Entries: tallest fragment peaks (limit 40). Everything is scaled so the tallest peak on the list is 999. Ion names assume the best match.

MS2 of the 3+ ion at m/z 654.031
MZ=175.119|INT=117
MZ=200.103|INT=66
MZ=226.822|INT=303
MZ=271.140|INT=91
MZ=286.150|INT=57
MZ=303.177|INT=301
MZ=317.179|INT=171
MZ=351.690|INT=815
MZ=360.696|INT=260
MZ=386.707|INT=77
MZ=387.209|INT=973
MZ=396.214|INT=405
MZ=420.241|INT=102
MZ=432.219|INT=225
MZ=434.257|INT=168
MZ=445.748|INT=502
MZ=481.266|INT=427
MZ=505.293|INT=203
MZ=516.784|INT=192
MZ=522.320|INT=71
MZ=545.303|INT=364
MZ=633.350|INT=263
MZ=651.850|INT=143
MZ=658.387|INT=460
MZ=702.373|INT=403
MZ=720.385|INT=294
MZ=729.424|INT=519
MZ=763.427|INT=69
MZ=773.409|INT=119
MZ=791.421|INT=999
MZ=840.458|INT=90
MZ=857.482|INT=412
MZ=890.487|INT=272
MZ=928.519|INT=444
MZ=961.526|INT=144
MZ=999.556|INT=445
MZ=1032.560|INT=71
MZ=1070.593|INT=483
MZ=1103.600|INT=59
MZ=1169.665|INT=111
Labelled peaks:
  175.119 y1
  303.177 y2
  432.219 y3
  545.303 y4
  658.387 y5
  729.424 y6
  857.482 y7
  928.519 y8
  999.556 y9
  1070.593 y10
  1169.665 y11
  434.257 b1
  505.293 b2
  633.350 b3
  720.385 b4
  791.421 b5
  890.487 b6
  961.526 b7
  1032.560 b8
  1103.600 b9
  286.150 y2-NH3
  840.458 y7-NH3
  420.241 y7-H2O 2+
  702.373 b4-H2O
  773.409 b5-H2O
  763.427 a5
  200.103 internal-AQ
  271.140 internal-AAQ
Rank 1: (+304.21)-EAQSAVAAAQALLEQR - 99%
PTMs: a TMTpro tag on the N-terminus
Calculated monoisotopic mass: 1959.0710 Da
Intensity explained: 63%
Cleavages seen: 15 of 15
Observed mass: 1959.071 Da
Residues whose order the peaks leave open: none

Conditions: Digested with trypsin. Tandem mass spectra were obtained on Orbitrap Fusion Lumos.